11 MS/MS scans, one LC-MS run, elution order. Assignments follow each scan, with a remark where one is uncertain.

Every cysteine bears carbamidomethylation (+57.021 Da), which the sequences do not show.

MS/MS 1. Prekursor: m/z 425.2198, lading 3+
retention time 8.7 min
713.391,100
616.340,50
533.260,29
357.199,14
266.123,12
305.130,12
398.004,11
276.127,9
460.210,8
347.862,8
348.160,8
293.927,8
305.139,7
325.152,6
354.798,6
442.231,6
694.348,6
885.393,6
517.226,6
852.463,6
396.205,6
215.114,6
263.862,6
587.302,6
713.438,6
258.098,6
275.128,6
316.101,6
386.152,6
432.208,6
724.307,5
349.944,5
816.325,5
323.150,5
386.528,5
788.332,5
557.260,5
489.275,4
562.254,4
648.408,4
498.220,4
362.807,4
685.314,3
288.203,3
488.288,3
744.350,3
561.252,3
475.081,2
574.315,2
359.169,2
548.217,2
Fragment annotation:
  288.203 y2
  616.340 y6
  713.391 y7
  357.199 y7^2
  561.252 b5
  533.260 a5
Match: TGQHHPGAAEIR
Est. probability: 90%
Mods: none | Monoisotopic mass: 1272.6323 Da | Precursor error: +4.1 ppm | Bond coverage: 3 of 11 | Protein match: DUF922 domain-containing protein (BruAb1_1033, Q57DA2)

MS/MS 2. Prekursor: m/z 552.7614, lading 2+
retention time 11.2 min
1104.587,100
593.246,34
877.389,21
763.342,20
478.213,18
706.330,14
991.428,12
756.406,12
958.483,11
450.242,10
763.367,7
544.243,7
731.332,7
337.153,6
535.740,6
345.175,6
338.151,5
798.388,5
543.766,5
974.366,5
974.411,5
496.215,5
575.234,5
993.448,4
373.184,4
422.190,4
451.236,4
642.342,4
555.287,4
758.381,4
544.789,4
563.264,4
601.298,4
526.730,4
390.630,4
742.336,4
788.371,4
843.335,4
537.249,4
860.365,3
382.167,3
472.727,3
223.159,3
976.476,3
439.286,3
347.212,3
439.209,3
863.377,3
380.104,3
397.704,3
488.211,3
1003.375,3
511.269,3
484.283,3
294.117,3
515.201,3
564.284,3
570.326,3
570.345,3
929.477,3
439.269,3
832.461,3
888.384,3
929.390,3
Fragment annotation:
  478.213 y4
  593.246 y5
  706.330 y6
  763.342 y7
  877.389 y8
  991.428 y9
  496.215 y9^2
  742.336 b7
  345.175 y3-H2O
  575.234 y5-H2O
  860.365 y8-NH3
  974.411 y9-NH3
  382.167 b4-NH3
  543.766 p-H2O^2
  544.243 p-NH3^2
Match: LNNGLDDESK
Est. probability: 99%
Mods: none | Monoisotopic mass: 1103.5095 Da | Precursor error: -1.1 ppm | Bond coverage: 7 of 9 | Protein match: 25 kDa outer-membrane immunogenic protein (omp25, Q44664)

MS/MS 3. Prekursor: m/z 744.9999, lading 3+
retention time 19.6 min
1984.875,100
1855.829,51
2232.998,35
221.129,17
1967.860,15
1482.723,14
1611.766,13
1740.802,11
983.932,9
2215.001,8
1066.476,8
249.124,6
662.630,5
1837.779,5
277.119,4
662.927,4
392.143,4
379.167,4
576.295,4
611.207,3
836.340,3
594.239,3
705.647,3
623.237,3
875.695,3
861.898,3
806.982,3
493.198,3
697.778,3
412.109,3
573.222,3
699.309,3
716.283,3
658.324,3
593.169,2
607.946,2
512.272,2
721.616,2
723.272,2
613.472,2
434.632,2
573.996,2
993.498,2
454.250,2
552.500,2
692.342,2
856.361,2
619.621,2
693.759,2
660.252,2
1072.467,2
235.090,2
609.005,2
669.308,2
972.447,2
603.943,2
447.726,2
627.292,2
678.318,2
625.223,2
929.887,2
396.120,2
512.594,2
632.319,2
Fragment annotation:
  576.295 y9^2
  1482.723 y12
  1611.766 y13
  1740.802 y14
  1855.829 y15
  1984.875 y16
  1066.476 y17^2
  249.124 b2
  493.198 b4
  861.898 y14-H2O^2
  1967.860 y16-NH3
  983.932 y16-H2O^2
  221.129 a2
  2232.998 p
  277.119 internal-FE
  392.143 internal-FED
Match: TFEDEETTEEAAREEYRK
Est. probability: 90%
Mods: none | Monoisotopic mass: 2231.9818 Da | Precursor error: -1.8 ppm | Bond coverage: 7 of 17 | Protein match: Trigger factor (tig, Q57DK9)

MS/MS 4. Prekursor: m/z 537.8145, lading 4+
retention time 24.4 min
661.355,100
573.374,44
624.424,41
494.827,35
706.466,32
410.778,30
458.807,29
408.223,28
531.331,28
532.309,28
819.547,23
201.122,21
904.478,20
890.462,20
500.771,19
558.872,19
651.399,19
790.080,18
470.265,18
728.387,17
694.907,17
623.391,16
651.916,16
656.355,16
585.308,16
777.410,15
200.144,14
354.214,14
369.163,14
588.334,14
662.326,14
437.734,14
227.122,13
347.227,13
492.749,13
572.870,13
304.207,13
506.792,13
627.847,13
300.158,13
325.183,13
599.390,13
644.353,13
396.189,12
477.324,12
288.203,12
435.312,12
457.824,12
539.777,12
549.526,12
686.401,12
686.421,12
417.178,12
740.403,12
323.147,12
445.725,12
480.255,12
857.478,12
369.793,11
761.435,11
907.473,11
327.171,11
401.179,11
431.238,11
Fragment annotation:
  347.227 y3
  532.309 y5
  661.355 y6
  904.478 y9
  819.547 b8
  458.807 b9^2
  651.399 b14^2
  694.907 b15^2
  656.355 y14-H2O^2
  686.401 b15-NH3^2
Match: IGKKPVPVPAGVTGSVEGQTVK
Est. probability: 90%
Mods: none | Monoisotopic mass: 2147.2314 Da | Precursor error: -1.2 ppm | Bond coverage: 8 of 21 | Protein match: Large ribosomal subunit protein uL6 (rplF, Q57CS3)

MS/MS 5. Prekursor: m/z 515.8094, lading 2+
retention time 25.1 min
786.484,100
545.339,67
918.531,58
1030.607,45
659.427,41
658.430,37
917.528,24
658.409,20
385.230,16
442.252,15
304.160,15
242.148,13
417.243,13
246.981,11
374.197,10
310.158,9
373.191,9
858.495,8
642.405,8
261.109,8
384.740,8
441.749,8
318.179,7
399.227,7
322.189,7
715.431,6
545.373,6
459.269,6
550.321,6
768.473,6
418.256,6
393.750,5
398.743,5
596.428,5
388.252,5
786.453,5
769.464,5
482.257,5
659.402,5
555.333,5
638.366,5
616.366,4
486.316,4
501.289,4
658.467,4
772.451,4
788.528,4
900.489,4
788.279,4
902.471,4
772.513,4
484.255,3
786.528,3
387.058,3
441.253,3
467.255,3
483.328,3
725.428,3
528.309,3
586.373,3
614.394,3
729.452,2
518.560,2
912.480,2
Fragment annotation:
  304.160 y2
  417.243 y3
  545.339 y4
  658.430 y5
  786.484 y6
  393.750 y6^2
  917.528 y7
  459.269 y7^2
  373.191 b3
  399.227 y3-H2O
  528.309 y4-NH3
  768.473 y6-H2O
  769.464 y6-NH3
  384.740 y6-H2O^2
  385.230 y6-NH3^2
  900.489 y7-NH3
  1030.607 p
  242.148 internal-QL
  483.328 internal-QLKI
  501.289 internal-MQLK
Match: IMQLKIER
Est. probability: 99%
Mods: none | Monoisotopic mass: 1029.6005 Da | Precursor error: +3.6 ppm | Bond coverage: 6 of 7 | Protein match: Chaperone protein ClpB (clpB, Q57B27)

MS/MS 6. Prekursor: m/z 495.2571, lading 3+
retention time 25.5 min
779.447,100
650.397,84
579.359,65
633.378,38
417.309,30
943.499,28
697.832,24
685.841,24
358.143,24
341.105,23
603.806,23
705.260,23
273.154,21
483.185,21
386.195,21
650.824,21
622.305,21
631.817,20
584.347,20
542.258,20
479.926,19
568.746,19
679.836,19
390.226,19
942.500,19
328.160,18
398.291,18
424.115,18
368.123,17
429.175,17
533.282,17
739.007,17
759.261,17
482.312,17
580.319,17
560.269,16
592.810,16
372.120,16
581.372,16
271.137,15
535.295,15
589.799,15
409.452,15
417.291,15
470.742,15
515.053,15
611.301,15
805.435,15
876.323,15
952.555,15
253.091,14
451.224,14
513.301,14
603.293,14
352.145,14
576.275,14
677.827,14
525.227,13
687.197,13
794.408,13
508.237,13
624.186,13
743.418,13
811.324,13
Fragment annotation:
  579.359 y4
  650.397 y5
  779.447 y6
  390.226 y6^2
  942.500 y7
  685.841 y11^2
  542.258 b5
  398.291 y3-H2O
  633.378 y5-NH3
  525.227 b5-NH3
  429.175 internal-ANNE
Match: IANNEYEAYLKR
Est. probability: 90%
Mods: none | Monoisotopic mass: 1482.7467 Da | Precursor error: +1.9 ppm | Bond coverage: 5 of 11 | Protein match: Fosfomycin resistance family protein (BruAb2_0646, Q577X7)

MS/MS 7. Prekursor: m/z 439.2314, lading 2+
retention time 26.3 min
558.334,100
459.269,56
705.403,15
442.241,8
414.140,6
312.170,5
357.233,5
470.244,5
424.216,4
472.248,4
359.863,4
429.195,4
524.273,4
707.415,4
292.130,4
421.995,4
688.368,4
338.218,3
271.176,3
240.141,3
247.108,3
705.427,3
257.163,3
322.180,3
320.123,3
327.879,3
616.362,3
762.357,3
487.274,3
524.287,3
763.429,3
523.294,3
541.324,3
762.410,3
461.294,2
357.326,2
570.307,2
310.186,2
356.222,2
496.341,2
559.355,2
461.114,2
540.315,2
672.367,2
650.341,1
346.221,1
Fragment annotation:
  459.269 y4
  558.334 y5
  705.403 y6
  320.123 b3
  271.176 y2-NH3
  442.241 y4-NH3
  688.368 y6-NH3
  292.130 a3
Match: DGFVNGLR
Est. probability: 90%
Mods: none | Monoisotopic mass: 876.4454 Da | Precursor error: +3.3 ppm | Bond coverage: 3 of 7 | Protein match: LPS-assembly protein LptD (lptD, Q57E55)

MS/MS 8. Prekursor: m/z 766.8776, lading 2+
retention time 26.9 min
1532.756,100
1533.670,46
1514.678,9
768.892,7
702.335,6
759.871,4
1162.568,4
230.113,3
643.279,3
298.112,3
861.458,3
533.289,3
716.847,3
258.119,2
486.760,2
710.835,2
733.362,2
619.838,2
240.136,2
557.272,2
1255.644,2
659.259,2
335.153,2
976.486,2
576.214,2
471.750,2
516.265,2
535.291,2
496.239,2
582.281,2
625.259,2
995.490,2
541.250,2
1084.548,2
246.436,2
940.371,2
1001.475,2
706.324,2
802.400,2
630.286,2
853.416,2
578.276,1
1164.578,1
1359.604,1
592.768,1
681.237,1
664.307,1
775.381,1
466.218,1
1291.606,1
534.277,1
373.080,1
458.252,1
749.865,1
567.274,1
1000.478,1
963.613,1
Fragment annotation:
  533.289 y4
  733.362 y6
  861.458 y7
  976.486 y8
  1162.568 y9
  1291.606 y10
  557.272 b4
  1000.478 b8
  853.416 b7-H2O
  1532.756 p
Match: LQEWDKAEPNFR
Est. probability: 90%
Mods: none | Monoisotopic mass: 1531.7419 Da | Precursor error: -0.8 ppm | Bond coverage: 6 of 11 | Protein match: TPR domain protein (BruAb1_0425, Q57EW3)

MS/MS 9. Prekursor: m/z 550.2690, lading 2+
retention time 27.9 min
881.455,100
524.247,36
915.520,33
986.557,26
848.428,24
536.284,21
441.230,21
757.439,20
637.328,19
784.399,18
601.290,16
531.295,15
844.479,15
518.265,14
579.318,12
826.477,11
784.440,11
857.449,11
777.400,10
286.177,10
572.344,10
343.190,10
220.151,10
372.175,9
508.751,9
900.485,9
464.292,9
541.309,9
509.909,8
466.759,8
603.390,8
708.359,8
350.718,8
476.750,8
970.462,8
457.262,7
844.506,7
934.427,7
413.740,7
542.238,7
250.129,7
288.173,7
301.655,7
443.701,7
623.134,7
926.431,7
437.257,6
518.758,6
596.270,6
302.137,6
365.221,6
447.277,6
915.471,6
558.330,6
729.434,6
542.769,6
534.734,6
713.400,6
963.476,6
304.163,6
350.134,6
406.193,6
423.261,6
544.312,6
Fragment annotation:
  304.163 y2
  524.247 y4
  637.328 y5
  784.399 y6
  881.455 y7
  441.230 y7^2
  476.750 y8^2
  518.265 p-CH4SO^2
  350.134 internal-YGE
Match: M[Oxidation]APFIYGER
Est. probability: 99%
Mods: oxidation on M1 | Monoisotopic mass: 1098.5168 Da | Precursor error: +6.0 ppm | Bond coverage: 6 of 8 | Protein match: Small ribosomal subunit protein uS2 (rpsB, Q57CX7)

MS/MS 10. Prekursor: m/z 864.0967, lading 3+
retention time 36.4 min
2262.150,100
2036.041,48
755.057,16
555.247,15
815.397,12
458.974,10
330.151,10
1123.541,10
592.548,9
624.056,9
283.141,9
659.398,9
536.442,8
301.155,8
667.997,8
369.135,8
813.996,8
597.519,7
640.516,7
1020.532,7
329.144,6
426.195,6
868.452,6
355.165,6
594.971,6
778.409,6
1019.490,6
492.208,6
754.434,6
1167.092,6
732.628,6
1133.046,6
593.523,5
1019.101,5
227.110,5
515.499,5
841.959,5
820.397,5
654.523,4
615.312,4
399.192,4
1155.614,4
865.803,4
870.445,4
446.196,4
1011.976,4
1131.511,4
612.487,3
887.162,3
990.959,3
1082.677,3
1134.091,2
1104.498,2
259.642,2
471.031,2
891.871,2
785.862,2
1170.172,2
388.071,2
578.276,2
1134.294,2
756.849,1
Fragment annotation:
  868.452 y8
  1155.614 y11
  2036.041 y22
  2262.150 y24
  1167.092 y25^2
  329.144 b4
  426.195 b5
  555.247 b6
  1104.498 b13-NH3
  283.141 internal-PAN
Match: GAEAPEPANAGVGGIGSSSIDHIDIAGK
Est. probability: 60%

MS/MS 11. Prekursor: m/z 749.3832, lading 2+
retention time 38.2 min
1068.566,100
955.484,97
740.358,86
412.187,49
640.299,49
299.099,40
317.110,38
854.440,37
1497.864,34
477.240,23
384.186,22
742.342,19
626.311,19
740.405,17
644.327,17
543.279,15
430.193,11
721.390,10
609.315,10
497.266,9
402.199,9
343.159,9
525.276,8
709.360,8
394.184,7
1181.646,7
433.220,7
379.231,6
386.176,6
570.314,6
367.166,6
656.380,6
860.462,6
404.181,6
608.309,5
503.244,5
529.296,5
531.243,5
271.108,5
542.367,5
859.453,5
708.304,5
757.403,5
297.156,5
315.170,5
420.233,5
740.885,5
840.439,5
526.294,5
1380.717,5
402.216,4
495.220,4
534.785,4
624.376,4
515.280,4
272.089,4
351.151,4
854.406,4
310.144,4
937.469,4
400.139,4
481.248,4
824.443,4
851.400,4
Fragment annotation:
  477.240 y5
  640.299 y6
  854.440 y8
  955.484 y9
  1068.566 y10
  534.785 y10^2
  1181.646 y11
  317.110 b4
  430.193 b5
  543.279 b6
  644.327 b7
  757.403 b8
  402.216 y4-H2O
  937.469 y9-H2O
  299.099 b4-H2O
  412.187 b5-H2O
  525.276 b6-H2O
  626.311 b7-H2O
  840.439 b9-H2O
  402.199 a5
  515.280 a6
Match: DGGSILTLTYGGSTR
Est. probability: 99%
Mods: none | Monoisotopic mass: 1496.7471 Da | Precursor error: +3.2 ppm | Bond coverage: 7 of 14 | Protein match: Enoyl-[acyl-carrier-protein] reductase [NADH] (fabI-2, Q57A95)

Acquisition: In terms of species, the sample is from Brucella abortus. Sample details: material: cell lysate; extract: Strep-tag affinity pull-down of MpcA (MagStrep XT beads). Protease used: trypsin. Note that the instrument was timsTOF Pro.